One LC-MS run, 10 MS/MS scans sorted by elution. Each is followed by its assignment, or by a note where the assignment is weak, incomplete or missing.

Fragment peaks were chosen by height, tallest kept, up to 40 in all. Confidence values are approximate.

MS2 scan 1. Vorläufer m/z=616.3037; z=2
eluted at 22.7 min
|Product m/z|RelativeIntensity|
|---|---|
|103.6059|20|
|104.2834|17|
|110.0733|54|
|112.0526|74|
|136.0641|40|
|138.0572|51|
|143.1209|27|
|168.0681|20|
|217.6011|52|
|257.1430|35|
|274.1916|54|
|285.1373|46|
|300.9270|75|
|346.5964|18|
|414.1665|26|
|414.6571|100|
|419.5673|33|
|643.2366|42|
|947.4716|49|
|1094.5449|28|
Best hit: unidentified
Neutral mass: 1230.593 Da

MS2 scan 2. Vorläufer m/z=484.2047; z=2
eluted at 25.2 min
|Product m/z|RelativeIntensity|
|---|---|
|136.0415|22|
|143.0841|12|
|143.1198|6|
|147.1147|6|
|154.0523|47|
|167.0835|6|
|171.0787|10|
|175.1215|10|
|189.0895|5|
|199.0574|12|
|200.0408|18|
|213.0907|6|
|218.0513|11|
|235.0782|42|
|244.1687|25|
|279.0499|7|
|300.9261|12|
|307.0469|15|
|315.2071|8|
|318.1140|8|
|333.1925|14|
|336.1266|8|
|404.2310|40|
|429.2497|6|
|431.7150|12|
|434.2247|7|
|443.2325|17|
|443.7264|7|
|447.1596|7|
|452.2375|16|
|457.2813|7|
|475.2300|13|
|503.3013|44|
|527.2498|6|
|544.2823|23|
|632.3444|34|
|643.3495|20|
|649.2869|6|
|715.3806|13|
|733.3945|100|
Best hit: not identified
Neutral mass: 966.395 Da

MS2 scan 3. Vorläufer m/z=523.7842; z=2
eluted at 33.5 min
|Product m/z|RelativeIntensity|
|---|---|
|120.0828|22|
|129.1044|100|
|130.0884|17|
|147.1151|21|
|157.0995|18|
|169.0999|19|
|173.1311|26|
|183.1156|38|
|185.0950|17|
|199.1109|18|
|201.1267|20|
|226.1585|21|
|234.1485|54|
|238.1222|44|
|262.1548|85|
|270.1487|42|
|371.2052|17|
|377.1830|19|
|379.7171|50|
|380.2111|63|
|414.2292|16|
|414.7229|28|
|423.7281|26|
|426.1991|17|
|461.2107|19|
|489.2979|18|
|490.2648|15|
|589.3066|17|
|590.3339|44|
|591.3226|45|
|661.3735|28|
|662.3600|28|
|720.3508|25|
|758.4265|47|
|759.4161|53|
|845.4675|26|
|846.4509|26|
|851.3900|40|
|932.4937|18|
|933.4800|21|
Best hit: SNDQIAGTLK
Confidence in the match: 50%
Neutral mass: 1045.554 Da
What each peak is: 147.12 (y1); 489.30 (y5); 845.47 (y8); 130.09 (y1-NH3); 414.23 (y8-H2O^2); 414.72 (y8-NH3^2)

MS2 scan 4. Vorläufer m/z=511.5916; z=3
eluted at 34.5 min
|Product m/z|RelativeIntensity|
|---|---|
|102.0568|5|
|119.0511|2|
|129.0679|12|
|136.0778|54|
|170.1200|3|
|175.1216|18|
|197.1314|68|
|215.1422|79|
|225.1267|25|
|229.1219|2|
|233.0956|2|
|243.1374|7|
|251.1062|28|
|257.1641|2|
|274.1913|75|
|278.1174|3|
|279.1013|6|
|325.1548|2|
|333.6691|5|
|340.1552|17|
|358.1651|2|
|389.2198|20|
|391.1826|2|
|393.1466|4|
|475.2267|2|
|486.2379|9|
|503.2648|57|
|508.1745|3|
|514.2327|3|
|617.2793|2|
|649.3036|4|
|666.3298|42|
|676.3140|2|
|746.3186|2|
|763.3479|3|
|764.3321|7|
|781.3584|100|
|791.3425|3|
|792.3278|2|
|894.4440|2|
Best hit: no confident match
Neutral mass: 1531.753 Da

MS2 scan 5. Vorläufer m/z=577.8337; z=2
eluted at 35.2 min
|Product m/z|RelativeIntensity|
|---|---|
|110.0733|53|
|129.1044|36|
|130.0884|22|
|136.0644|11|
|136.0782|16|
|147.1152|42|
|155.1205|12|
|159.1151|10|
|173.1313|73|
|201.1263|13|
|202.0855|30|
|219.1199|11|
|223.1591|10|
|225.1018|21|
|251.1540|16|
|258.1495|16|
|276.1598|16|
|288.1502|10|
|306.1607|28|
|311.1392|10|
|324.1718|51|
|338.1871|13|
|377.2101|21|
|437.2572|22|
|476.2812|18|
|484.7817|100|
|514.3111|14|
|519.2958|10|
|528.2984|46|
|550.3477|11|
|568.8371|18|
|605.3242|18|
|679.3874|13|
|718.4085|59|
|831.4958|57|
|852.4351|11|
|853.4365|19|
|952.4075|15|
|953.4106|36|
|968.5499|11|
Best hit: VSHLIEVTEK
Confidence in the match: 99%
Calculated monoisotopic mass: 1153.6343 Da | Cleavages seen: 9 of 9 | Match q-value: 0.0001 | Neutral mass: 1153.653 Da | Order not shown by the fragments: none
What each peak is: 147.12 (y1); 276.16 (y2); 377.21 (y3); 476.28 (y4); 605.32 (y5); 718.41 (y6); 831.50 (y7); 968.55 (y8); 484.78 (y8^2); 528.30 (y9^2); 324.17 (b3); 437.26 (b4); 550.35 (b5); 679.39 (b6); 129.10 (y1-H2O); 130.09 (y1-NH3); 258.15 (y2-H2O); 519.30 (y9-H2O^2); 306.16 (b3-H2O); 159.12 (a2); 173.13 (internal-VT-CO); 201.13 (internal-VT); 223.16 (internal-HL-CO); 225.10 (internal-SH); 251.15 (internal-HL); 338.19 (internal-SHL); 110.07 (imm. H)

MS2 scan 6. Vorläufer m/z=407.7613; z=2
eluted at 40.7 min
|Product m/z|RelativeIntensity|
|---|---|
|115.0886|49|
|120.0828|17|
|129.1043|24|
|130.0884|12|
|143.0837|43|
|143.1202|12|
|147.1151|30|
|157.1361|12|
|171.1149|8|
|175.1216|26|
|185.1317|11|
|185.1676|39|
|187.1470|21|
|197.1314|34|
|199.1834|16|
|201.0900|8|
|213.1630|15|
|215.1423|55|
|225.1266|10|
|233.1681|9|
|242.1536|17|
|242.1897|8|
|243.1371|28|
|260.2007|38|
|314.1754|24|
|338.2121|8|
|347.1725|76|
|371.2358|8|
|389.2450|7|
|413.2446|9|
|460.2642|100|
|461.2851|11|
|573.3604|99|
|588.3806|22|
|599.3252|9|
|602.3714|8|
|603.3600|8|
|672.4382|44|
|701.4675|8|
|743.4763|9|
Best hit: AAVIAELK
Confidence in the match: 95%
Calculated monoisotopic mass: 813.4960 Da | Cleavages seen: 6 of 7 | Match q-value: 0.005 | Neutral mass: 813.508 Da | Order not shown by the fragments: I4-A5
What each peak is: 147.12 (y1); 260.20 (y2); 389.25 (y3); 672.44 (y6); 743.48 (y7); 143.08 (b2); 242.15 (b3); 129.10 (y1-H2O); 130.09 (y1-NH3); 242.19 (y2-H2O); 371.24 (y3-H2O); 115.09 (a2); 314.18 (internal-IAE); 413.24 (internal-VIAE)

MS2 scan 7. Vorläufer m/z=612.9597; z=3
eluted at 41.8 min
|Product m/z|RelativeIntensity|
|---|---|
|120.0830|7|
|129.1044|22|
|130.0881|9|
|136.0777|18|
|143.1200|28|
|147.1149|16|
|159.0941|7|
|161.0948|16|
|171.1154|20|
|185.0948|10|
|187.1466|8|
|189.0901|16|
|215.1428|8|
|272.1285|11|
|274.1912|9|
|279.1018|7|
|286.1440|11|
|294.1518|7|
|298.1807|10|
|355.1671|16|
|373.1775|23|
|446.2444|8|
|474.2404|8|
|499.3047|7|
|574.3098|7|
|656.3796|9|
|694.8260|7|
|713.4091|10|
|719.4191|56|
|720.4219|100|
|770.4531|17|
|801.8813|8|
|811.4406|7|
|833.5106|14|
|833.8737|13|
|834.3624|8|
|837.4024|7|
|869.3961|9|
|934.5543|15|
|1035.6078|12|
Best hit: VADYITDHVDEDGIM(ox)K
Confidence in the match: 90%
Calculated monoisotopic mass: 1835.8247 Da | Cleavages seen: 6 of 15 | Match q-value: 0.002 | Neutral mass: 1835.857 Da | Order not shown by the fragments: I5-I14
What each peak is: 147.11 (y1); 294.15 (y2); 694.83 (y12^2); 833.87 (y14^2); 869.40 (y15^2); 171.12 (b2); 286.14 (b3); 129.10 (y1-H2O); 130.09 (y1-NH3); 801.88 (y14-CH4SO^2); 837.40 (y15-CH4SO^2); 143.12 (a2); 136.08 (imm. Y)

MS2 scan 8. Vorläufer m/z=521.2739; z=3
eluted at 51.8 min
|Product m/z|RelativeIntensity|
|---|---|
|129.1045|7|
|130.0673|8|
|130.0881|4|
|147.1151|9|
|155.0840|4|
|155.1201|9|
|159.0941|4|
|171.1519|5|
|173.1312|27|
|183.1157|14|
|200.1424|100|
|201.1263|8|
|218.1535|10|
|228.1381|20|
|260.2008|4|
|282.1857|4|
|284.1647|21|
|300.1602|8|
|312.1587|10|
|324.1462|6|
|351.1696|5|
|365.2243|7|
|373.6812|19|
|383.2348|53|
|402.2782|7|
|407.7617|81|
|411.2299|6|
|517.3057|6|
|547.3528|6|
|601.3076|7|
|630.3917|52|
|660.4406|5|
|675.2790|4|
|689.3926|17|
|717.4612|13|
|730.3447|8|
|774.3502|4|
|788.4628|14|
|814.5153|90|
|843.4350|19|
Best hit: GFHM(ox)WVVSDNLLK
Confidence in the match: 90%
Calculated monoisotopic mass: 1560.7759 Da | Cleavages seen: 5 of 12 | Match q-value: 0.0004 | Neutral mass: 1560.800 Da | Order not shown by the fragments: G1-W5, S8-L11
What each peak is: 147.12 (y1); 260.20 (y2); 689.39 (y6); 788.46 (y7); 675.28 (b5); 774.35 (b6); 129.10 (y1-H2O); 130.09 (y1-NH3); 324.15 (b3-H2O); 159.09 (imm. W)
Further peaks fit a co-eluting peptide: NLPGLTVSLK, 2+, precursor 521.33. Ions: 228.14 (b2); 547.35 (y5); 660.44 (y6); 717.46 (y7); 814.52 (y8)

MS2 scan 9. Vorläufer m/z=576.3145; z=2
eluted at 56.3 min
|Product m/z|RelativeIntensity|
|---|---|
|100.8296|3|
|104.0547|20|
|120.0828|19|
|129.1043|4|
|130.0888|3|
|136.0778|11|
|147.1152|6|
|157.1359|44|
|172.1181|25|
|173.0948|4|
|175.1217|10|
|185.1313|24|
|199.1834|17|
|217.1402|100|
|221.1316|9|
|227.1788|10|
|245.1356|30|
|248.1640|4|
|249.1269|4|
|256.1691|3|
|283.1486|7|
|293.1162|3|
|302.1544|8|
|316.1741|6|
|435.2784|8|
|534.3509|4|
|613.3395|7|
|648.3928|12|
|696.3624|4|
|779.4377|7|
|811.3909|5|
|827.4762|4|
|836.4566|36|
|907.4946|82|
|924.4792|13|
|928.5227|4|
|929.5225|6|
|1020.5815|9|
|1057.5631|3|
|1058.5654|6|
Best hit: MLAGMNVFIR
Confidence in the match: 99%
Calculated monoisotopic mass: 1150.5991 Da | Cleavages seen: 8 of 9 | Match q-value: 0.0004 | Neutral mass: 1150.614 Da | Order not shown by the fragments: F8-I9
What each peak is: 175.12 (y1); 435.28 (y3); 534.35 (y4); 648.39 (y5); 779.44 (y6); 836.46 (y7); 907.49 (y8); 1020.58 (y9); 245.14 (b2); 316.17 (b3); 217.14 (a2); 104.05 (imm. M); 120.08 (imm. F)
Further peaks fit a co-eluting peptide: ALATFYETTIHDLTK, 3+, precursor 575.31. Ions: 147.12 (y1); 185.13 (b2); 248.16 (y2); 256.17 (b3); 613.34 (y5); 827.48 (y7); 928.52 (y8); 1057.56 (y9)

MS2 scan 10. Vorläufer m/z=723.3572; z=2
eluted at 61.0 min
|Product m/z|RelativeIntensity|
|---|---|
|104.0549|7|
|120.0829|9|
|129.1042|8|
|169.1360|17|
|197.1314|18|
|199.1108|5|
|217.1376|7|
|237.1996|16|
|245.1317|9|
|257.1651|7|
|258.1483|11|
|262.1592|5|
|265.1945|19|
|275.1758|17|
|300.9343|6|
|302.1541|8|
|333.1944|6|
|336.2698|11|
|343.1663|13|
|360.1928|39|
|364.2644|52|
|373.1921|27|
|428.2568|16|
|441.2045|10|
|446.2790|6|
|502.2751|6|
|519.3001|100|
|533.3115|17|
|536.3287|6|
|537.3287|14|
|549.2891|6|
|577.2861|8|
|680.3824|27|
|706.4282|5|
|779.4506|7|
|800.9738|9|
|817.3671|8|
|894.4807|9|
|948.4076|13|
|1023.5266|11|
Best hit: no reliable match
Neutral mass: 1444.700 Da

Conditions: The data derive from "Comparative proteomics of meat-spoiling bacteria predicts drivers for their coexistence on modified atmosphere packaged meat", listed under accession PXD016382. Recorded for this sample: material: bacterial cells; medium: meat simulation medium; time: exponential growth phase. Cleaved with trypsin. Mass spectrometer Q Exactive HF-X, fragmentation HCD.